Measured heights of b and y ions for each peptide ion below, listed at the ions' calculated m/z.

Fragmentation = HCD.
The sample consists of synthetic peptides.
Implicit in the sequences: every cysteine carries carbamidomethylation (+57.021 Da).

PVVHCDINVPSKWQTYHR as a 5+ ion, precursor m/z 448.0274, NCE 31
601.807/100 (y9^2)
354.660/80 (b6^2)
468.224/62 (b8^2)
890.427/38 (y6)
553.281/37 (y8^2)
312.178/31 (y2)
708.313/31 (b6)
704.347/31 (y5)
576.289/28 (y4)
821.397/25 (b7)
175.119/25 (y1)
509.764/21 (y7^2)
475.241/21 (y3)
401.540/21 (y9^3)
411.202/18 (b7^2)
593.286/17 (b5)
445.717/16 (y6^2)
197.128/15 (b2)
935.440/14 (b8)
510.272/11 (y12^3)
433.256/8 (b4)
217.132/7 (b4^2)
554.280/6 (b14^3)
1105.554/6 (y8)
1018.522/6 (y7)
517.758/3 (b9^2)
297.147/3 (b5^2)
651.341/3 (y10^2)
296.197/2 (b3)
156.593/2 (y2^2)
238.124/2 (y3^2)

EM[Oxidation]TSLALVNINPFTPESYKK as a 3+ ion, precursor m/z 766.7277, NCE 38
751.398/100 (y6)
1096.567/79 (y9)
852.446/38 (y7)
525.303/29 (y4)
1210.610/25 (y10)
277.085/24 (b2)
649.286/23 (b6)
762.370/22 (b7)
275.208/19 (y2)
999.515/16 (y8)
147.113/14 (y1)
548.787/12 (y9^2)
578.249/11 (b5)
438.271/9 (y3)
1437.737/9 (y12)
861.439/8 (b8)
378.133/7 (b3)
465.165/6 (b4)
654.346/6 (y5)
376.203/5 (y6^2)
1323.694/5 (y11)
975.482/5 (b9)
1536.806/4 (y13)

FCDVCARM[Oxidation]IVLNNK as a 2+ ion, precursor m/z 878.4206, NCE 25
667.358/100 (y11^2)
1268.558/99 (b10)
488.283/99 (y4)
1381.642/94 (b11)
375.199/86 (y3)
1169.490/52 (b9)
261.156/51 (y2)
1495.685/31 (b12)
423.133/28 (b3)
748.346/26 (b12^2)
587.351/26 (y5)
804.886/20 (y13^2)
805.368/20 (b13^2)
147.113/19 (y1)

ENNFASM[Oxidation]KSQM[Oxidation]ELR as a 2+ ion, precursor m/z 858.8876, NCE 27
779.372/100 (y6)
1141.534/83 (y9)
288.203/46 (y2)
358.136/42 (b3)
907.467/41 (y7)
737.345/40 (y12^2)
175.119/40 (y1)
1212.571/37 (y10)
564.281/32 (y4)
244.093/31 (b2)
794.366/29 (y13^2)
505.204/28 (b4)
1054.502/26 (y8)
1429.572/22 (b12)
680.323/20 (y11^2)
606.789/19 (y10^2)
417.246/19 (y3)
692.340/18 (y5)

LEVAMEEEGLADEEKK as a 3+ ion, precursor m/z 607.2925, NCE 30
243.134/100 (b2)
789.372/97 (y14^2)
739.838/67 (y13^2)
704.319/48 (y12^2)
889.463/36 (y8)
719.357/34 (y6)
853.893/23 (y15^2)
1018.505/22 (y9)
638.799/20 (y11^2)
1147.548/19 (y10)
1276.590/16 (y11)
648.320/15 (y5)
533.293/13 (y4)
275.208/12 (y2)
342.202/12 (b3)
147.113/9 (y1)
574.278/8 (y10^2)
832.441/7 (y7)
1407.631/7 (y12)
404.250/5 (y3)
445.235/4 (y8^2)
413.239/4 (b4)
988.429/3 (b9)
673.323/2 (b6)
416.724/1 (y7^2)

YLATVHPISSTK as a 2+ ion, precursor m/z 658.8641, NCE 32
632.361/100 (y6)
1040.573/78 (y10)
277.155/56 (b2)
769.420/54 (y7)
520.790/43 (y10^2)
969.536/31 (y9)
868.489/20 (y8)
577.332/16 (y11^2)
348.192/14 (b3)
422.225/14 (y4)
485.272/12 (y9^2)
147.113/11 (y1)
685.367/11 (b6)
248.160/7 (y2)
1153.658/7 (y11)
535.309/7 (y5)
449.239/7 (b4)
548.308/3 (b5)
335.193/2 (y3)
434.748/2 (y8^2)

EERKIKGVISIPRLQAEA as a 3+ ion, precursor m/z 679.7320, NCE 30
784.431/100 (y7)
527.324/63 (b9^2)
984.547/52 (y9)
627.382/48 (b11^2)
470.782/40 (b8^2)
570.840/28 (b10^2)
1097.631/23 (y10)
392.737/19 (b6^2)
897.515/14 (y8)
874.531/13 (b15^2)
910.049/10 (b16^2)
656.373/10 (b5)
940.557/8 (b8)
1253.721/7 (y12)
974.571/7 (b17^2)
421.248/6 (b7^2)
543.289/5 (b4)
691.412/3 (y13^2)
219.098/3 (y2)
290.135/2 (y3)
687.378/2 (y6)
415.194/2 (b3)
328.690/1 (b5^2)

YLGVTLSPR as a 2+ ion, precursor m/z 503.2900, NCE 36
729.425/100 (y7)
573.336/37 (y5)
277.155/16 (b2)
334.176/13 (b3)
842.509/12 (y8)
472.288/9 (y4)
359.204/8 (y3)
672.404/7 (y6)
272.172/6 (y2)
175.119/3 (y1)
287.171/1 (y5^2)

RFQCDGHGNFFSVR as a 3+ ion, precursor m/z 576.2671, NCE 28
826.421/100 (y7)
707.293/61 (b5)
510.754/58 (y9^2)
451.190/54 (b7^2)
764.314/53 (b6)
536.723/43 (b9^2)
769.399/36 (y6)
508.288/31 (y4)
479.701/31 (b8^2)
655.356/29 (y5)
482.243/25 (y8^2)
175.119/24 (y1)
610.257/21 (b10^2)
361.219/12 (y3)
683.791/8 (b11^2)
963.480/6 (y8)
727.307/6 (b12^2)
432.235/4 (b3)